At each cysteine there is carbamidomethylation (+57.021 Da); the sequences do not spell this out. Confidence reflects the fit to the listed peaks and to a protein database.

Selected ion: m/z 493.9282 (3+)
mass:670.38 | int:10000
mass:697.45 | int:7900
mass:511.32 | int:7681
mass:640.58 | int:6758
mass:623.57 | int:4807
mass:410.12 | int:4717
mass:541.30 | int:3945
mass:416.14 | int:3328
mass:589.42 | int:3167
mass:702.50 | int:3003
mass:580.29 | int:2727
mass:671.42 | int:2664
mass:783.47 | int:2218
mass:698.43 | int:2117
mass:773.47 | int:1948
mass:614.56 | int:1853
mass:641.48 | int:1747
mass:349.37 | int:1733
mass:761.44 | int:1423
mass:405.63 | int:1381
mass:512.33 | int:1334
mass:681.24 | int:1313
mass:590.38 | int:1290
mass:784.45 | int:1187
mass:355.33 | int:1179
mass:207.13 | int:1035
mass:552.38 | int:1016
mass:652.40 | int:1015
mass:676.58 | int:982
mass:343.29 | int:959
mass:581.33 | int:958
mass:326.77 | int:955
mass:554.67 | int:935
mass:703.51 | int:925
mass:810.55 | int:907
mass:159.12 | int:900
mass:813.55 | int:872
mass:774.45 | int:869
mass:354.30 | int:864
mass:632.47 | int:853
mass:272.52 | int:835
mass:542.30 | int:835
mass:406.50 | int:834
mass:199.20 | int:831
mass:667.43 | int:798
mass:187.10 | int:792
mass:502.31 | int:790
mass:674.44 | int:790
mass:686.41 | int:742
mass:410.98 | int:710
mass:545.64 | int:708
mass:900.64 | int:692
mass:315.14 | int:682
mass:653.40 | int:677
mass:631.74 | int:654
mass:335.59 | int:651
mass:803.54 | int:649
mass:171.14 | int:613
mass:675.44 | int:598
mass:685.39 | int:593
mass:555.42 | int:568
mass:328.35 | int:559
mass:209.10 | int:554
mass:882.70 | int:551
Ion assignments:
- 355.33: y3
- 541.30: y5
- 670.38: y6
- 335.59: y6^2
- 783.47: y7
- 343.29: b3
- 511.32: b5
- 697.45: b6
- 349.37: b6^2
- 810.55: b7
- 667.43: b12^2
- 652.40: y6-H2O
- 159.12: imm(W)
- 512.33: b5 isotope
- 542.30: y5 isotope
- 671.42: y6 isotope
- 698.43: b6 isotope
- 784.45: y7 isotope
Plausible peptides:
* RSVPAWLEADHAK (confidence 99%)
PTMs: none; Formula: C66H102N20O19; Calculated mass: 1478.7630 Da; Share of listed intensity explained: 43%; Cleavages seen: 7 of 12; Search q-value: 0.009; From protein: Small ribosomal subunit protein uS4A (rpsD1, Q6MJ35); Taxon: Bdellovibrio bacteriovorus

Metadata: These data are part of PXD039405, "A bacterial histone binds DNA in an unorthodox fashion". Conditions of this sample: organism: Bdellovibrio bacteriovorus; material: cells; extract: sucrose gradient top fraction (soluble cytosolic proteins); method: LTQ Orbitrap Velos, CID, 120 min stepped gradient. Protease used: trypsin. The technique used to fragment the peptides was CID. Fragment masses are of low resolution, good to about 0.5 m/z.